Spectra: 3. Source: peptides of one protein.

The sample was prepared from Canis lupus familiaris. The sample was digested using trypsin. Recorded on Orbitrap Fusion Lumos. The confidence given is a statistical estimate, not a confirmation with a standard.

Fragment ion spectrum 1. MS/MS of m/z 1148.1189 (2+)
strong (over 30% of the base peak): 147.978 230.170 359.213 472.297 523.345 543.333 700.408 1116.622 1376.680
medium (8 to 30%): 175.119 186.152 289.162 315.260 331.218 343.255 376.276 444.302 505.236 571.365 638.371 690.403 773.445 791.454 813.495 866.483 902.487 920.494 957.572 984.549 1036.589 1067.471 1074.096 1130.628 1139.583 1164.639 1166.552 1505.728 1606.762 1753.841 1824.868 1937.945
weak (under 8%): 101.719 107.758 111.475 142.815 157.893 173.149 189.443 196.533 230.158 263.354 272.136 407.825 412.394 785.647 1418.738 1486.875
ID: [TMT6plex]-LEVELGNM[Oxidation]QGLVEDFK[TMT6plex] (99%)
Ions assigned: b2 at 472.297, intact tag at 230.170, y2 at 523.345, b4 at 700.408, a2 at 444.302, b3 at 571.365, y1 at 376.276, y3 at 638.371, y5 at 866.483, b5 at 813.495, a1 at 315.260, b1 at 343.255, b7 at 984.549, y8 at 1164.639, y7 at 1036.589

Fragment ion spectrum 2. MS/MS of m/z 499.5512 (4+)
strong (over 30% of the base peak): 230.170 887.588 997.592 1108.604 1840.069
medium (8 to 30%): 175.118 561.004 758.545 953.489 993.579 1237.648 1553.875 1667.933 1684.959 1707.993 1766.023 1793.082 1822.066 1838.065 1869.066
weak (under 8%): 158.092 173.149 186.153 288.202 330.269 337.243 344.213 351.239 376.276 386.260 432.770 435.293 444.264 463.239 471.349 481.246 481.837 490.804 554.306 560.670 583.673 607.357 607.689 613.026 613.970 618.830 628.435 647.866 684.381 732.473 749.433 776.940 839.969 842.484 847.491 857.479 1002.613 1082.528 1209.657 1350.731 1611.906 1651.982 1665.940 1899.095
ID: [TMT6plex]-NK[TMT6plex]YEDEIK[TMT6plex]LR (99%)
Ions assigned: y5 at 887.588, b5 at 1108.604, intact tag at 230.170, b6 at 1237.648, y1 at 175.118, b8 at 1707.993, y4 at 758.545, b4 at 993.579, y2 at 288.202, b9³⁺ at 607.689, y3-NH3 at 628.435, y6 at 1002.613, b1 at 344.213, y1-NH3 at 158.092, b2²⁺ at 351.239, a6 at 1209.657, b3²⁺ at 432.770, y8²⁺ at 647.866, y5-H2O²⁺ at 435.293, b7 at 1350.731, y9 at 1651.982

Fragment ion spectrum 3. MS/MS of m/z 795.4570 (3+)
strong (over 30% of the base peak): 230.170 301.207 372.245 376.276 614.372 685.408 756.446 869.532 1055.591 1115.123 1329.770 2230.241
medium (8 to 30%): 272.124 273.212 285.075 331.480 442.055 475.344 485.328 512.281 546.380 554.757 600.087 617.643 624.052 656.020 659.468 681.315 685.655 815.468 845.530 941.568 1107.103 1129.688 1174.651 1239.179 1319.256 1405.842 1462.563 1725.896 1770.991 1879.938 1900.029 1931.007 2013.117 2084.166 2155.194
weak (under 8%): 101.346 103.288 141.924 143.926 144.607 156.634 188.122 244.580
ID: [TMT6plex]-AALEAAIADAEQRGELAVK[TMT6plex] (99%)
Ions assigned: intact tag at 230.170, y10 at 1329.770, b6 at 756.446, b5 at 685.408, b2 at 372.245, b4 at 614.372, b1 at 301.207, b9 at 1055.591, b7 at 869.532, y1 at 376.276, b3 at 485.328, y8 at 1129.688, y6 at 845.530, y16 at 1900.029, y3 at 546.380, a1 at 273.212, int EAA at 272.124, y4 at 659.468, y2 at 475.344, y15 at 1770.991, y17 at 2013.117, b15 at 1725.896, y18 at 2084.166

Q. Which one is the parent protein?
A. Keratin, type II cytoskeletal 8 (KRT8, A0A8C0TLW9).

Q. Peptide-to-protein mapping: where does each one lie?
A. LEVELGNMQGLVEDFK (169-184), NKYEDEIKLR (185-194), AALEAAIADAEQRGELAVK (337-355).

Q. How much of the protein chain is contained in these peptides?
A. covered=45; length=491 residues; coverage=9%